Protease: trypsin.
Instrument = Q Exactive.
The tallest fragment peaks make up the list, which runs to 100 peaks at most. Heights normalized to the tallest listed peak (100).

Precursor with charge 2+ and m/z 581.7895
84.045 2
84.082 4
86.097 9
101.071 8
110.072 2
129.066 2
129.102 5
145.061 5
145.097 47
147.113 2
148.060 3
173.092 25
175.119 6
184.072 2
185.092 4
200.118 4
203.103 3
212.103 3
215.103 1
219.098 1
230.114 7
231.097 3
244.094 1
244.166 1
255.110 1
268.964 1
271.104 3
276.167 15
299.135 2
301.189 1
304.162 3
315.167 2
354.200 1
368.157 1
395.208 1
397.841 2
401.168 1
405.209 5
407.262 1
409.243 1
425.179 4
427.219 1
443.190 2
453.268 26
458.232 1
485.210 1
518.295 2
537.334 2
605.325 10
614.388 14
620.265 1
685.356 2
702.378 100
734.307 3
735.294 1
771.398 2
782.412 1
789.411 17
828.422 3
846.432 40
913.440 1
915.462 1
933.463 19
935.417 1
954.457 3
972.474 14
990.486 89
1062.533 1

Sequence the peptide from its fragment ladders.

Neutral precursor mass: 1161.564 Da, from m/z 581.7895 at charge 2+.

The y series goes from the C-terminus, and its starting value is water plus a proton (19.018):
y1 175.119: +156.101 = R
y2 276.167: +101.048 = T
y3 405.209: +129.042 = E
y4 518.295: +113.086 = L/I
y5 605.325: +87.030 = S
y6 702.378: +97.053 = P
y7 789.411: +87.033 = S
y8 846.432: +57.021 = G
y9 933.463: +87.031 = S
y10 990.486: +57.023 = G
MH+ - last y ion: 172.09 = a gap, perhaps A + T

b ions in order from the N-terminus, measured from a proton (1.007):
b2 173.092: +172.085 = a gap, perhaps A + T
b3 230.114: +57.022 = G

What the steps support is (172.085 Da)GSGSPSLETR; they leave the rest open. Mass does not tell L from I, so L stands for either.

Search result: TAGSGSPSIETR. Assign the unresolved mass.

172.085 = TA (calculated 172.085)
Total: 1161.563 Da calculated, 1161.564 Da from the precursor.

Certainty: 99%
Explained peaks:
E-H2O immonium 84.045
L/I immonium 86.097
internal AG-CO 101.071
internal AG 129.066
internal GS 145.061
a2 145.097
b2 173.092
y1 175.119
internal SP 185.092
internal ET-CO 203.103
b3-H2O 212.103
b3 230.114
internal ET 231.097
y2 276.167
b4-H2O 299.135
y7²⁺ 395.208
y3 405.209
internal PSIE 427.219
b6-H2O 443.190
y9-H2O²⁺ 458.232
y4 518.295
y5 605.325
y6-NH3 685.356
y6 702.378
y7-H2O 771.398
y7 789.411
y8-H2O 828.422
y8 846.432
y9-H2O 915.462
y9 933.463
y10-H2O 972.474
y10 990.486